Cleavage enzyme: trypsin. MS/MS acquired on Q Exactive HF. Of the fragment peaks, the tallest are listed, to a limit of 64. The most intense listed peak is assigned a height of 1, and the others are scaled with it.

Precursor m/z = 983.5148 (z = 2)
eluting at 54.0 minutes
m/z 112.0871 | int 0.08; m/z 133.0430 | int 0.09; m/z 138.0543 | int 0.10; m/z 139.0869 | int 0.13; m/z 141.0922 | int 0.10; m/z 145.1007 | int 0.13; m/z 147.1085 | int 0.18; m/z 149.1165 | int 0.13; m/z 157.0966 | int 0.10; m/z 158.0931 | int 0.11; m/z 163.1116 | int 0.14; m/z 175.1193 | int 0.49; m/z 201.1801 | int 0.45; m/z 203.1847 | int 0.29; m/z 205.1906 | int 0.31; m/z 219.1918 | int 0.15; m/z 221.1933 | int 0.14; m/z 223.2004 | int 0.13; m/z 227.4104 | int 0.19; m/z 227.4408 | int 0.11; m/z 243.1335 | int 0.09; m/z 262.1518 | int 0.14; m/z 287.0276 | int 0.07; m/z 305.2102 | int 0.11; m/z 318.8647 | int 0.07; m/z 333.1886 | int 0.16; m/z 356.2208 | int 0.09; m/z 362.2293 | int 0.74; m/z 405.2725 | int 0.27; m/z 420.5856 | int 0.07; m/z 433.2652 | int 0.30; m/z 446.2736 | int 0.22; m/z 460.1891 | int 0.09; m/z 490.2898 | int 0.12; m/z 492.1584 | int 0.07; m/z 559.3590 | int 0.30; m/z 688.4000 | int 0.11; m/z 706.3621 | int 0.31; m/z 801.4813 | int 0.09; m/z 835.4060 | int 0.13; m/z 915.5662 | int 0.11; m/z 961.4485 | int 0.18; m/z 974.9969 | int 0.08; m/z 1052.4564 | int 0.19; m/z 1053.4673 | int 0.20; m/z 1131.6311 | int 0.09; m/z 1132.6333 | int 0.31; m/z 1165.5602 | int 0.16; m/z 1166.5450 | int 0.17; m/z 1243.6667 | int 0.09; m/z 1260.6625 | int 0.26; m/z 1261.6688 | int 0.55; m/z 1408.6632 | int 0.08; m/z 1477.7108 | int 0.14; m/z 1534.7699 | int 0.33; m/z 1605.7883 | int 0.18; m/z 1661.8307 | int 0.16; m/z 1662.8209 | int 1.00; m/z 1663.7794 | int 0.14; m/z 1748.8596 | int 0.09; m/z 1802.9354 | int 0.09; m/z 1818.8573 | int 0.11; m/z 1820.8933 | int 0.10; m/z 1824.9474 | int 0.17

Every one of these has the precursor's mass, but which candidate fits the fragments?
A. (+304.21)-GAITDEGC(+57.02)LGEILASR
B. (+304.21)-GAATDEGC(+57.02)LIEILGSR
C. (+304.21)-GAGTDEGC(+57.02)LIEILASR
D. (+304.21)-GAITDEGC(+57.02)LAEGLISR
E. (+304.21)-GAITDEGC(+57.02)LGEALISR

Best fit: C
Matching the b and y ions to the spectrum gives 8 for A, 5 for B, 16 for C, 4 for D and 6 for E.

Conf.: secure, 99%
Assignments: 175.1193 y1 | 262.1518 y2 | 333.1886 y3 | 446.2736 y4 | 559.3590 y5 | 688.4000 y6 | 801.4813 y7 | 1131.6311 y10 | 1260.6625 y11 | 362.2293 b1 | 433.2652 b2 | 490.2898 b3 | 706.3621 b5 | 835.4060 b6 | 1052.4564 b8 | 1165.5602 b9 | 158.0931 y1-NH3 | 405.2725 a2 | 974.9969 prec-NH3²⁺ | 356.2208 LIE internal | 460.1891 EGC(+57.02)L internal | 112.0871 immonium R-NH3 | 133.0430 immonium C(cam) | 305.2102 cleaved tag | 1053.4673 b8 iso1